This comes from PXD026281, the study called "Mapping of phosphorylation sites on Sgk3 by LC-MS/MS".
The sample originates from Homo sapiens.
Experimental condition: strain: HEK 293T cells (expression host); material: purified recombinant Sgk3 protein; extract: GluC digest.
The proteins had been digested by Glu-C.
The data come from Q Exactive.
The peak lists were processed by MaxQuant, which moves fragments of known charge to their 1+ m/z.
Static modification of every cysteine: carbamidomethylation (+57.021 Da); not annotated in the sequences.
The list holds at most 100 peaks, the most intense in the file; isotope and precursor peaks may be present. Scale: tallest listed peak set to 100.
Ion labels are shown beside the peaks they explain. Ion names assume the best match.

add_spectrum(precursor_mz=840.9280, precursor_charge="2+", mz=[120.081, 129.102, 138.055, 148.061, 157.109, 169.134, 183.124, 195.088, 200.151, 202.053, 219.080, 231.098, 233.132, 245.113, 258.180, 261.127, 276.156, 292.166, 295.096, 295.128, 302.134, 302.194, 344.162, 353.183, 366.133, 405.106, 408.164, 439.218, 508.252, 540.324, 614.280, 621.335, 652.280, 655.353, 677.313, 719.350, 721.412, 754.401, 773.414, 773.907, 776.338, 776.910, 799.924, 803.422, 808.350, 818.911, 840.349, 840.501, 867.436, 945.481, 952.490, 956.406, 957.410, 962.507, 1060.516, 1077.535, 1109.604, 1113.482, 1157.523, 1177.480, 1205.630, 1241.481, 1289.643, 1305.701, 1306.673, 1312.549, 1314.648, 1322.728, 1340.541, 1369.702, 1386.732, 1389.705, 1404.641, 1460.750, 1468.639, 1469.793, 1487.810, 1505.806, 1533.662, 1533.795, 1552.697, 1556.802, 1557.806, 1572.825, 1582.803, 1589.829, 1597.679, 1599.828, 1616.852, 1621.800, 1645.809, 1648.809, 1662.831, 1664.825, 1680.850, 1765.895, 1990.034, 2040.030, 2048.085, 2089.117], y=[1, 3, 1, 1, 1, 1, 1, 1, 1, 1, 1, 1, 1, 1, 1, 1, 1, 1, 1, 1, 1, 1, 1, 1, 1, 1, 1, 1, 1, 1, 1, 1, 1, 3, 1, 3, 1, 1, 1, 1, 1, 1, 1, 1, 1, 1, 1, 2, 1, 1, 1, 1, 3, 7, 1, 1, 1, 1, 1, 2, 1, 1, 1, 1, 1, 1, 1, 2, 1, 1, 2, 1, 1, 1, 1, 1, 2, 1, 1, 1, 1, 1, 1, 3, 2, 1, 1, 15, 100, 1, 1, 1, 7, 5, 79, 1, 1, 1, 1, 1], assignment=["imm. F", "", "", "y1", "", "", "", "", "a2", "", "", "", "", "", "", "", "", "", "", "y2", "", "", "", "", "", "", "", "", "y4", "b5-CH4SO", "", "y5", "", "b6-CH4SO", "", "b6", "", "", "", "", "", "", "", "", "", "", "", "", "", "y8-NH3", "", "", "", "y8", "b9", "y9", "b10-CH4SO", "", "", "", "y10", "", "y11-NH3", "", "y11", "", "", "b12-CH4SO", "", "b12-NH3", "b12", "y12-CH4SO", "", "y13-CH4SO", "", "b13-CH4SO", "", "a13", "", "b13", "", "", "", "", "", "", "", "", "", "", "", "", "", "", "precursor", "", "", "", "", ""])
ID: RAM(ox)TKDNNLLGRFE (60%)